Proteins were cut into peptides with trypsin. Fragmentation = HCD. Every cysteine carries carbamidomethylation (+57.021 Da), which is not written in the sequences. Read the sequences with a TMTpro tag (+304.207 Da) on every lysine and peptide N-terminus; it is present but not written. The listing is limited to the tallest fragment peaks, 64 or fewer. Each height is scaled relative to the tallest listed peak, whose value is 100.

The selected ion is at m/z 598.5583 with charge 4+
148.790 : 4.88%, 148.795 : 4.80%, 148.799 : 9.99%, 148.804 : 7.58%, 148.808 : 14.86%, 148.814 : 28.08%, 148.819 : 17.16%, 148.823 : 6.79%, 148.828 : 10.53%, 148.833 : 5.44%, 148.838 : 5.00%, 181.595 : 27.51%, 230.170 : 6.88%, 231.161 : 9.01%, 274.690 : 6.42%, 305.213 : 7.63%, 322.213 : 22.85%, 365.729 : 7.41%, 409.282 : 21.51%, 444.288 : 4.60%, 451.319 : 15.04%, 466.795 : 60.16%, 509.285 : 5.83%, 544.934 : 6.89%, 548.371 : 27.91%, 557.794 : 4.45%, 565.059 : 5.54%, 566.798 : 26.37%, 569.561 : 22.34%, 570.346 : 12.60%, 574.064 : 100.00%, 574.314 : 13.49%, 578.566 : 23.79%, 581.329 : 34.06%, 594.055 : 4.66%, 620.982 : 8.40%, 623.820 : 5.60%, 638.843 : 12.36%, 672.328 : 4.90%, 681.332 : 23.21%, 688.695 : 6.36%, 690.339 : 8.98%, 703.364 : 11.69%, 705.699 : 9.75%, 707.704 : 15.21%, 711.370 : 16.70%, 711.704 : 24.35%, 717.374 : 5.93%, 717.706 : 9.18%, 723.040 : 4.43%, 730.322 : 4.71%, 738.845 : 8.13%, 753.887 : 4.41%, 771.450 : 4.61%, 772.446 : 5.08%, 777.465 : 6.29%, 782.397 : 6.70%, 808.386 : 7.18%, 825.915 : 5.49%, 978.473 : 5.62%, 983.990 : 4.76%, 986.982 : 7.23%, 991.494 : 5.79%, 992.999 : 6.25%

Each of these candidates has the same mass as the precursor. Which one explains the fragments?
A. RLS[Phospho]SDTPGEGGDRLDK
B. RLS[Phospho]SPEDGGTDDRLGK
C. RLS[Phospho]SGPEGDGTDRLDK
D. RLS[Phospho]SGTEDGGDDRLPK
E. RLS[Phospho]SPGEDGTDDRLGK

The answer is D, RLS[Phospho]SGTEDGGDDRLPK.

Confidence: good
Identified fragments: 574.064: precursor-H3PO4^4; 466.795: y5^2; 581.329: y8^2; 548.371: y2; 566.798: b8-H3PO4^2; 681.332: b11-H3PO4^2; 322.213: b3-H3PO4^2; 409.282: y4^2; 451.319: y1; 574.314: precursor-H3PO4^4 13C; 638.843: y9^2; 703.364: y10^2; 231.161: b1^2; 738.845: b12-H3PO4^2; 305.213: intact tag; 365.729: b4-H3PO4^2; 782.397: y12^2; 274.690: y2^2; 509.285: b7-H3PO4^2; 623.820: b10-H3PO4^2; 825.915: y13^2; 730.322: b11^2; 594.055: precursor-H2O^4; 753.887: y11^2